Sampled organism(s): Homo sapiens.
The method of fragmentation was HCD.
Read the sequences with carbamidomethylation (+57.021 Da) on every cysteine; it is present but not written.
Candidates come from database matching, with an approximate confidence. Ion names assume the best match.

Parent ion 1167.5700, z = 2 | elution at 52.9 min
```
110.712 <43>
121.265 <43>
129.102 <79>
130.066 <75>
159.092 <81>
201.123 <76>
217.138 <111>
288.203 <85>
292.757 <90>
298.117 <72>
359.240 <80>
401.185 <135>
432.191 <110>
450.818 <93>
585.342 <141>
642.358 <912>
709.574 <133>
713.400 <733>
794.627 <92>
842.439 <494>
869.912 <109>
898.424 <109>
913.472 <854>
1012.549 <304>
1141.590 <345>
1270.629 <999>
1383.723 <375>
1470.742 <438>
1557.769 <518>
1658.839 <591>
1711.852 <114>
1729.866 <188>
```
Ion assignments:
y2 +LR 288.203
y3 +A 359.240
y5 +PE 585.342
y6 +G 642.358
y7 +A 713.400
y8 +E 842.439
y9 +A 913.472
y10 +V 1012.549
y11 +E 1141.590
y12 +E 1270.629
y13 +I 1383.723
y14 +S 1470.742
y15 +S 1557.769
y16 +T 1658.839
y17 +A 1729.866
y17-H2O 1711.852
b4-H2O 401.185
a2 217.138
internal LS 201.123
internal SSWA 432.191
imm. W 159.092
Likeliest peptide: MLSSWATSSIEEVAEAGPEALR (99%)
PTMs: none; Formula: C100H160N26O36S; Explained intensity: 89%; Bond coverage: 15 of 21; Protein: 2-Hydroxyacid oxidase 1 (HAO1, Q9UJM8); Protein positions: 106-127; Species: Homo sapiens; Precursor neutral mass: 2333.125 Da; Residues the ladder does not order: M1-W5, P18-E19, L21-R22